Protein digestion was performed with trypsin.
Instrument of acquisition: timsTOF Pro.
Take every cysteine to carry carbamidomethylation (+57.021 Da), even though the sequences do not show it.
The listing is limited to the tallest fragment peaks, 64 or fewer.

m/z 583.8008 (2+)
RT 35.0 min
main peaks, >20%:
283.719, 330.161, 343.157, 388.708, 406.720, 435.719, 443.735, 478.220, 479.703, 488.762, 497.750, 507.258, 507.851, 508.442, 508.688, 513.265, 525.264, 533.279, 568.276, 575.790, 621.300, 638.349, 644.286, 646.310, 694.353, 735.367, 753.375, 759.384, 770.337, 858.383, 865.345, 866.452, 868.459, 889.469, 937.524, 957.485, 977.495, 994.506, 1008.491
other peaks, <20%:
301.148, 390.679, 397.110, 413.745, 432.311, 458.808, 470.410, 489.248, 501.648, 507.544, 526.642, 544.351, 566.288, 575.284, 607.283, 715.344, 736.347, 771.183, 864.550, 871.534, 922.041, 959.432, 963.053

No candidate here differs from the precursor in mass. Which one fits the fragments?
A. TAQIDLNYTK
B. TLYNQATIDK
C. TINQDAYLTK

TAQIDLNYTK, listed as A. b and y ions matched: 7 for A, 1 for B and 1 for C.

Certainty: confident, 99%
Explained peaks: 525.264 is y4, 638.349 is y5, 753.375 is y6, 866.452 is y7, 994.506 is y8, 533.279 is y9^2+, 301.148 is b3, 507.258 is y4-H2O, 735.367 is y6-H2O, 736.347 is y6-NH3, 977.495 is y8-NH3, 488.762 is y8-H2O^2+, 489.248 is y8-NH3^2+, 575.284 is parent-NH3^2+, 343.157 is DLN internal